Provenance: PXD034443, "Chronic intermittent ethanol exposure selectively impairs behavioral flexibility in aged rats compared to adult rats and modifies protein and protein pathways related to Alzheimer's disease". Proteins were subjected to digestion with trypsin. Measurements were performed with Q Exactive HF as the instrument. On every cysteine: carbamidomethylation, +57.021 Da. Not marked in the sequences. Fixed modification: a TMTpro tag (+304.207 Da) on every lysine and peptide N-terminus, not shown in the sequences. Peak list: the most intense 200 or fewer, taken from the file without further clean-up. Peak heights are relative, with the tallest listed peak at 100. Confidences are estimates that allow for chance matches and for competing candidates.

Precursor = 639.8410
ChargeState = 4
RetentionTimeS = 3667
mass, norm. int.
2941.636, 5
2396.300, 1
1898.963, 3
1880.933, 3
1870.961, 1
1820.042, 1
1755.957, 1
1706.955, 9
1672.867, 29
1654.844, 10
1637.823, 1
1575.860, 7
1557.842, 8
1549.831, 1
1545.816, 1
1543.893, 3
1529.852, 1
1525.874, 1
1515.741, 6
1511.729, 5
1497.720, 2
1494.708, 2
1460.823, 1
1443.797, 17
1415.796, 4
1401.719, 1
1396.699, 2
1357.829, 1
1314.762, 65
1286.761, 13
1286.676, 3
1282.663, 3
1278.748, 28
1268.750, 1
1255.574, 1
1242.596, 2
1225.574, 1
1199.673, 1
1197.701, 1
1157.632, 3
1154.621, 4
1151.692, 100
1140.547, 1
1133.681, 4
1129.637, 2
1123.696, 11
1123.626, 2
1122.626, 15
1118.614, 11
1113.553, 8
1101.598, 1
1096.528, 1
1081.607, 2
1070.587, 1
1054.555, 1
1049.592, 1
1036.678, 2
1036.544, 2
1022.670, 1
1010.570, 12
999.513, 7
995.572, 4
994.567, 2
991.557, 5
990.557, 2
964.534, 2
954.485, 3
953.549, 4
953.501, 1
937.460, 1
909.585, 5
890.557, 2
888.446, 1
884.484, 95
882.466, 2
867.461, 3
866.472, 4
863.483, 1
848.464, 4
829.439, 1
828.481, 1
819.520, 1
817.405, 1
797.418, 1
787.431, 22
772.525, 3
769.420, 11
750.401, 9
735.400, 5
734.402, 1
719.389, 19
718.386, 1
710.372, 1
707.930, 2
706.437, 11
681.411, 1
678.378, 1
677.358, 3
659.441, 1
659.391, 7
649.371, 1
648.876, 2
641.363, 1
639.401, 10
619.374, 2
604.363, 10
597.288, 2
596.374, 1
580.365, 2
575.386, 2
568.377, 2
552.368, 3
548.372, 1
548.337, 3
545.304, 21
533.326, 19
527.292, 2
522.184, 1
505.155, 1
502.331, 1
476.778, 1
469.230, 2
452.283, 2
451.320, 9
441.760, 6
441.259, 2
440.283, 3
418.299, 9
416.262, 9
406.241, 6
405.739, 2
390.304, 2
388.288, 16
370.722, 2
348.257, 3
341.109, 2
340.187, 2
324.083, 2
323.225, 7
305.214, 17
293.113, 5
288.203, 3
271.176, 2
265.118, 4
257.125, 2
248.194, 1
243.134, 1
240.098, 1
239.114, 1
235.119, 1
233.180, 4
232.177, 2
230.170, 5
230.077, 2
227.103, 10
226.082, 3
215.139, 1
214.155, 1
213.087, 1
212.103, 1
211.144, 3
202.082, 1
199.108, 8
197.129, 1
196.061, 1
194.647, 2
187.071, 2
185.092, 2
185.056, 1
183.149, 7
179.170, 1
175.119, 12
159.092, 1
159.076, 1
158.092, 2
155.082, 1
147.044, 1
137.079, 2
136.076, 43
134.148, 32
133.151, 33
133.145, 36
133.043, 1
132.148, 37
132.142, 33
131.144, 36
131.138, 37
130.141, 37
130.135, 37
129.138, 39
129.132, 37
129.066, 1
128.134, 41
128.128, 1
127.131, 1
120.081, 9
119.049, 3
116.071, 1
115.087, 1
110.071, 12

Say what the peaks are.
1151.69 [b5] | 884.48 [y7] | 1314.76 [b6] | 136.08 [Imm-Y] | 128.13 [tag reporter] | 129.14 [tag reporter] | 132.15 [tag reporter] | 129.13 [tag reporter] | 130.14 [tag reporter] | 131.14 [tag reporter] | 130.14 [tag reporter] | 131.14 [tag reporter] | 133.15 [tag reporter] | 133.15 [tag reporter] | 132.14 [tag reporter] | 134.15 [tag reporter] | 1672.87 [b9] | 787.43 [y6] | 545.30 [y4] | 719.39 [b4] | 533.33 [b2] | 1443.80 [b7] | 305.21 [intact tag] | 1286.76 [a6] | 175.12 [y1] | 769.42 [y6-H2O] | 1123.70 [a5] | 227.10 [internal PE] | 1654.84 [b9-H2O] | 604.36 [b3] | 416.26 [y3] | 418.30 [b1] | 1557.84 [b8] | 199.11 [internal PE-CO] | 1113.55 [y9] | 999.51 [y8] | 293.11 [internal YE] | 866.47 [y7-H2O] | 265.12 [internal YE-CO] | 1133.68 [b5-H2O] | 1415.80 [a7] | 867.46 [y7-NH3] | 288.20 [y2] | 1898.96 [b11] | 548.34 [internal DK] | 158.09 [y1-NH3] | 568.38 [internal KY-CO] | 271.18 [y2-NH3] | 340.19 [internal PEL] | 1242.60 [y10] | 230.08 [internal ND] | 390.30 [a1] | 137.08 [Imm-Y 13C] | 597.29 [internal PELEQ] | 187.07 [internal DA] | 619.37 [internal ADK] | 469.23 [internal PELE] | 527.29 [y4-H2O] | 185.09 [internal DP-CO] | 648.88 [b6-H2O 2+] | 596.37 [internal KY] | 1096.53 [y9-NH3] | 522.18 [internal YEND] | 243.13 [internal EL] | 213.09 [internal DP] | 215.14 [internal EL-CO] | 1529.85 [a8] | 1870.96 [a11] | 128.13 [tag reporter] | 734.40 [internal DADK] | 710.37 [internal PELEQI] | 127.13 [tag reporter] | 159.08 [internal DA-CO] | 202.08 [internal ND-CO] | 1225.57 [y10-NH3]

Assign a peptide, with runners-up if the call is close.
LDADKYENDPELEQIR
Estimated probability: 0.99
Other contenders: none